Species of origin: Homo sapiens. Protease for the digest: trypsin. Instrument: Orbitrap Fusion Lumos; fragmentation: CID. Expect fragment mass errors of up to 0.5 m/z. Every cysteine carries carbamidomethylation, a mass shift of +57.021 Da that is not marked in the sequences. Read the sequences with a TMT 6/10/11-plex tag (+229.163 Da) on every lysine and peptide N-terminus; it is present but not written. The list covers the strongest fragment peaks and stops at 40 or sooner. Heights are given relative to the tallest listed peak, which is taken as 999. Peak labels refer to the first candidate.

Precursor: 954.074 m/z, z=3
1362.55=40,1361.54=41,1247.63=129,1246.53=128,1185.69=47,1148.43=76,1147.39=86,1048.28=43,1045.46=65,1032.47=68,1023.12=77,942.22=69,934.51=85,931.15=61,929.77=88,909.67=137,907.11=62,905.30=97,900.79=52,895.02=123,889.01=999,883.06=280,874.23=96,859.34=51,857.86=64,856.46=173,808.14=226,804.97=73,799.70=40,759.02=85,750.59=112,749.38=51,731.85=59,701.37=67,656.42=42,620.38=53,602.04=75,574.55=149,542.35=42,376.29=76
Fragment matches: y11++ (808.14), b8++ (574.55), b9 (1246.53), y10++ (750.59), y11-H3PO4++ (759.02), b6 (934.51), y1 (376.29), y10-H3PO4++ (701.37), y6 (1045.46), y13++ (907.11), b11++ (731.85), y3 (620.38), b14-H3PO4++ (859.34), y4 (749.38), b18++ (1185.69), b4 (656.42), b3 (542.35)
Proposed sequence: NVVNYDNVVDTGS(+79.97)ET(+79.97)DEEDK
Match confidence: 80%
Runners-up: NVVNYDNVVDT(+79.97)GSET(+79.97)DEEDK - 15%
The peaks do not settle the modification site.
Protein match: Zinc finger E-box-binding homeobox 2 (ZEB2, O60315); Location: 24-43